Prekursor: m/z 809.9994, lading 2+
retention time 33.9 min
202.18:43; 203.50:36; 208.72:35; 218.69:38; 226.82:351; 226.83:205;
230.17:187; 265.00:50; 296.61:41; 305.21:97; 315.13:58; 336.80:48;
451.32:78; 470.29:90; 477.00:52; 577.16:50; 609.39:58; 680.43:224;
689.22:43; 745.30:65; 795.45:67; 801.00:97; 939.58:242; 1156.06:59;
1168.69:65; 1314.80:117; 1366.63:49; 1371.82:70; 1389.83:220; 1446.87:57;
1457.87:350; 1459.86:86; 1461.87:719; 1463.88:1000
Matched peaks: y1 451.32, y3 609.39, y4 680.43, y5 795.45, b3 939.58, b6 1168.69, prec-H2O++ 801.00, cleaved tag 305.21
Candidate peptides:
* (+304.21)-SK(+304.21)DAGTK(+304.21) [probable, 95%]
PTMs: a TMTpro tag on the N-terminus, a TMTpro tag on K2 and a TMTpro tag on K7
Formula: C52[13C]21H126N12[15N]6O21
Theoretical neutral mass: 1617.9872 Da
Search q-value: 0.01
Precursor neutral mass: 1617.984 Da
Order taken from the database: S1-K2, G5-T6

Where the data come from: The protease used was trypsin. Mass spectrometer used: Orbitrap Fusion Lumos.